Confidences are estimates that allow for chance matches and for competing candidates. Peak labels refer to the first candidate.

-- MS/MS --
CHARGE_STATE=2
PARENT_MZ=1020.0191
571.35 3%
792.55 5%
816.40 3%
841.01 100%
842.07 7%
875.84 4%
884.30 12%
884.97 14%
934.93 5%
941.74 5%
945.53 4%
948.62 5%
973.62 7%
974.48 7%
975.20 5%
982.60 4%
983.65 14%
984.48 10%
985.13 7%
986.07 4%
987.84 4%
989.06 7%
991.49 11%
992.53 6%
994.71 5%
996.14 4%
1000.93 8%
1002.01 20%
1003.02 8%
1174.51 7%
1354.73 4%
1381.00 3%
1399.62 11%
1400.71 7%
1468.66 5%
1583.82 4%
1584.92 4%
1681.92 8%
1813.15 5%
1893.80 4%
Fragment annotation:
y5 571.35
y11 1174.51
y13 +PQ 1399.62
y15 +PS 1583.82
y15²⁺ 792.55
y16²⁺ +P 841.01
y17²⁺ +S 884.30
y18²⁺ +T 934.93
b14 1354.73
y13 iso1 1400.71
y15 iso1 1584.92
Best match: AVTSPPSPQTSTEANPEVVK
Reliability: 0.99
Mods: none
Monoisotopic mass: 2038.0219 Da
Precursor mass error: +0.9 ppm
Intensity explained: 45%
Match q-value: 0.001
Taxon: Ceratopteris richardii
Cleavage: one end was not made by the enzyme
Residues whose order the peaks leave open: A1-V2, P6-S7, P8-Q9, T10-A14, P16-K20

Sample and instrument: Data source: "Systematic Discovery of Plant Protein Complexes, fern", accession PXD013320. The biological source of the sample is Ceratopteris richardii. Peptides were produced with trypsin as the protease. The data come from Orbitrap Fusion. Low-resolution MS/MS; allow 0.5 m/z on fragment masses.